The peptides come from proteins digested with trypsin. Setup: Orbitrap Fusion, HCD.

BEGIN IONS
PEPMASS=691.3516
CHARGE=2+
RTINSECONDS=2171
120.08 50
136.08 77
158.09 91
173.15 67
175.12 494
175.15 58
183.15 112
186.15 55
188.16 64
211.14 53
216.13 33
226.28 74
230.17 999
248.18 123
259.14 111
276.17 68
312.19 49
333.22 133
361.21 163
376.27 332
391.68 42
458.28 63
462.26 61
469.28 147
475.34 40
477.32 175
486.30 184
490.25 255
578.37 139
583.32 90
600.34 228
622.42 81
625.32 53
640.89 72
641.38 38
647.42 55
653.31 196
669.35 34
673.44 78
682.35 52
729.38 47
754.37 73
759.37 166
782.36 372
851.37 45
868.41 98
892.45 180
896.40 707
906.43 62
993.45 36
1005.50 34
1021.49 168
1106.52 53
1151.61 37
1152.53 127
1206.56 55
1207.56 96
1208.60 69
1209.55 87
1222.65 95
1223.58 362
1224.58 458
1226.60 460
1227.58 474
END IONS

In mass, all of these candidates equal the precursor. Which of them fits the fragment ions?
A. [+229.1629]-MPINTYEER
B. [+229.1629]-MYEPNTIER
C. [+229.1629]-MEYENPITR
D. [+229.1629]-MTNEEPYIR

Which one? C, [+229.1629]-MEYENPITR.

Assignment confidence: confident, 99%
Identified fragments: 175.12 (y1); 276.17 (y2); 486.30 (y4); 600.34 (y5); 729.38 (y6); 892.45 (y7); 1021.49 (y8); 361.21 (b1); 490.25 (b2); 653.31 (b3); 782.36 (b4); 896.40 (b5); 993.45 (b6); 1106.52 (b7); 158.09 (y1-NH3); 259.14 (y2-NH3); 469.28 (y4-NH3); 583.32 (y5-NH3); 333.22 (a1); 462.26 (a2); 625.32 (a3); 868.41 (a5); 682.35 (precursor-H2O++); 183.15 (PI-CO internal); 211.14 (PI internal); 312.19 (PIT internal); 136.08 (imm. Y); 230.17 (intact tag)